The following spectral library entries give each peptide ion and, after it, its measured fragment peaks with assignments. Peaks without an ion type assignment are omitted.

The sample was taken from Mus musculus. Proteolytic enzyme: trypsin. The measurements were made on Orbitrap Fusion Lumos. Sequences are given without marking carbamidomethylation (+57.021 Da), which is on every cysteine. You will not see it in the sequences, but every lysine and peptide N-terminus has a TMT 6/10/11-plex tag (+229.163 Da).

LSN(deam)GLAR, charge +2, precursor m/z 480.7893
143.118 <0.04>[internal-GL-CO] 157.109 <0.04>[y1-H2O] 157.134 <0.03>[internal-LA-CO] 158.093 <0.30>[y1-NH3]
171.113 <0.05>[internal-GL] 175.120 <1.00>[y1] 185.129 <0.03>[internal-LA] 229.130 <0.23>[y2-NH3]
230.171 <0.81>[tag ion] 242.151 <0.03>[internal-GLA] 246.157 <0.05>[y2] 260.089 <0.09>[internal-SN(deam)G]
286.141 <0.02>[internal-N(deam)GL] 315.261 <0.19>[a1] 343.256 <0.28>[b1] 373.173 <0.04>[internal-SN(deam)GL]
399.236 <0.06>[y4-NH3] 402.293 <0.02>[a2] 416.263 <0.99>[y4] 430.288 <0.09>[b2]
471.785 <0.03>[prec-H2O²⁺] 514.264 <0.03>[y5-NH3] 531.291 <0.05>[y5] 545.315 <0.54>[b3]
602.337 <0.75>[b4] 618.322 <0.15>[y6] 687.426 <0.33>[a5] 715.421 <0.31>[b5]
758.463 <0.03>[a6] 786.459 <0.05>[b6]
Confidence in the match: confident, 99%